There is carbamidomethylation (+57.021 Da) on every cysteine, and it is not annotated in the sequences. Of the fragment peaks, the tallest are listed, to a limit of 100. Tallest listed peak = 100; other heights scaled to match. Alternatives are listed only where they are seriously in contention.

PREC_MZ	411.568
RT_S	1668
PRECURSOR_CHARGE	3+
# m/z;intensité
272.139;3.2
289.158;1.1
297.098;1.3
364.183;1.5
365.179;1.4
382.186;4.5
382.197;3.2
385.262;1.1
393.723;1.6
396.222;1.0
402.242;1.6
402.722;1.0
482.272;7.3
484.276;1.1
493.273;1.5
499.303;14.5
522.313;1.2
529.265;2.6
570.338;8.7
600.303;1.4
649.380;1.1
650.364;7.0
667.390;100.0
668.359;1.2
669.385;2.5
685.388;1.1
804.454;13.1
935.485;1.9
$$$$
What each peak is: y2 +NR (289.158), y3 +I (402.242), y4 +P (499.303), y5 +A (570.338), y6 +P (667.390), y7 +H (804.454), y7(2+) (402.722), y8 +M (935.485), y2-NH3 (272.139), y4-NH3 (482.272), y6-NH3 (650.364), internal-APIN (396.222), internal-PAPIN (493.273)
Call: AIIMHPAPINR
Confidence: very strong
PTMs: none; Matched intensity: 86%; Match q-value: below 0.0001; Species: Chryseobacterium nematophagum; Observed mass: 1231.682 Da; Residues the ladder does not order: A1-I3, N10-R11

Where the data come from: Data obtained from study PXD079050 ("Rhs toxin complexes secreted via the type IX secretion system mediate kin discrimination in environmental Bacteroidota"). Biological source: Chryseobacterium nematophagum. Recorded for this sample: material: culture supernatant (secreted proteins); time: overnight culture; extract: TCA precipitation. Proteolytic enzyme: trypsin. Source instrument: timsTOF HT.